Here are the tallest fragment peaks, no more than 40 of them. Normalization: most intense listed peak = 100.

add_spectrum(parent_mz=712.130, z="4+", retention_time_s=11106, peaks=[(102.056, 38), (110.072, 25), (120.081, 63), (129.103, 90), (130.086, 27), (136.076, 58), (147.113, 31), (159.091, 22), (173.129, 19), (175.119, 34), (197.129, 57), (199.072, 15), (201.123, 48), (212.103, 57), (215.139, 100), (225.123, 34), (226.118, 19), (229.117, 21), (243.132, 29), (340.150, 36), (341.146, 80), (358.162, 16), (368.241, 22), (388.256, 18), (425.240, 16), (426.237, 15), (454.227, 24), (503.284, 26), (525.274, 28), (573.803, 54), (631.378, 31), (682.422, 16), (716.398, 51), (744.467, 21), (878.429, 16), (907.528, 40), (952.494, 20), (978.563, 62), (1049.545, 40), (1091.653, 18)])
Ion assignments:
- y1, 147.113
- y3, 388.256
- y4, 503.284
- y5, 631.378
- y6, 744.467
- y7, 907.528
- y8, 978.563
- y9, 1091.653
- y12(2+), 716.398
- b2, 243.132
- b3, 358.162
- y1-18, 129.103
- y1-17, 130.086
- b2-18, 225.123
- b3-18, 340.150
- a1, 102.056
- a2, 215.139
- int SL-28, 173.129
- int SL, 201.123
- int PN, 212.103
- int LD, 229.117
- int PNE, 341.146
- immonium Y, 136.076
Hits:
  ELDLEENKLESLPNEIAYLKDLQK as its M+1 isotope - fairly high, 90%
Mods: none | Formula: C126H206N30O44 | Monoisotopic mass: 2843.4804 Da | Explained intensity: 66% | Bond coverage: 11 of 23 | Observed mass: 2844.491 Da (M+1 peak) | Residues whose order the peaks leave open: E1-L2, L4-L12, P13-E15, L22-Q23

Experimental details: Biological source: Homo sapiens. Conditions of this sample: material: peripheral blood mononuclear cells; treatment: inflammatory stimulation; extract: nuclear proteins; method: Q Exactive LC-MS/MS. The enzyme used for digestion was trypsin. The method of fragmentation was HCD.